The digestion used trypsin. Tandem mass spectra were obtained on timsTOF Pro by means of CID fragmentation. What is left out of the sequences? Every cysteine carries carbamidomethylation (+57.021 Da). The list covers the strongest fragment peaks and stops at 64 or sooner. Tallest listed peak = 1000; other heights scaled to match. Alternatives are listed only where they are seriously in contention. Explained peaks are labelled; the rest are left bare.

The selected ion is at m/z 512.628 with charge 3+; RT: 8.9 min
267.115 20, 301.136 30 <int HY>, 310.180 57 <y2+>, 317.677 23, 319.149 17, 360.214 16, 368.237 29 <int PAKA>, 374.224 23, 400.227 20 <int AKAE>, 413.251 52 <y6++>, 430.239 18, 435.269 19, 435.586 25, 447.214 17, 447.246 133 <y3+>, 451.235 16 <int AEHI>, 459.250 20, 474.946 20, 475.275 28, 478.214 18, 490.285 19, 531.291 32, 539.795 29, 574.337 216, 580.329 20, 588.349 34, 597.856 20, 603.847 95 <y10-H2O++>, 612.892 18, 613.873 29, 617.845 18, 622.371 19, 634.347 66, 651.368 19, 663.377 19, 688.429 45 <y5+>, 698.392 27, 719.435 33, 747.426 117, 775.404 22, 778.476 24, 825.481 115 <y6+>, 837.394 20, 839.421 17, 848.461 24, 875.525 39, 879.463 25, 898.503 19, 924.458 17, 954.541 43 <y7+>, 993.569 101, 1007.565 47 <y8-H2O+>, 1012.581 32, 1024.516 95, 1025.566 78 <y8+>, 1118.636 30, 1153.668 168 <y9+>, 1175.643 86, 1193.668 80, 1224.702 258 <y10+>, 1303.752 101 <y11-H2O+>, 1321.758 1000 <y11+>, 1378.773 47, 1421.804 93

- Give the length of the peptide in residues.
  It has 13 residues.

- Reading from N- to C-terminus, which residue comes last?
  Lysine, symbol K.

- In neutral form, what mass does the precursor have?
  The m/z less the proton mass (1.00728), all multiplied by 3, is 1534.862 Da.

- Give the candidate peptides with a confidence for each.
  ITPAKAEHIKHYK - near certain, 99%

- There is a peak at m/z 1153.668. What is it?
  m/z 1153.668: y9+, the last 9 residues (KAEHIKHYK), charge 1+.

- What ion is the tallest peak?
  m/z 1321.758, ion y11+, the last 11 residues (PAKAEHIKHYK), charge 1+.

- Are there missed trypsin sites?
  2, located after K5 and K10.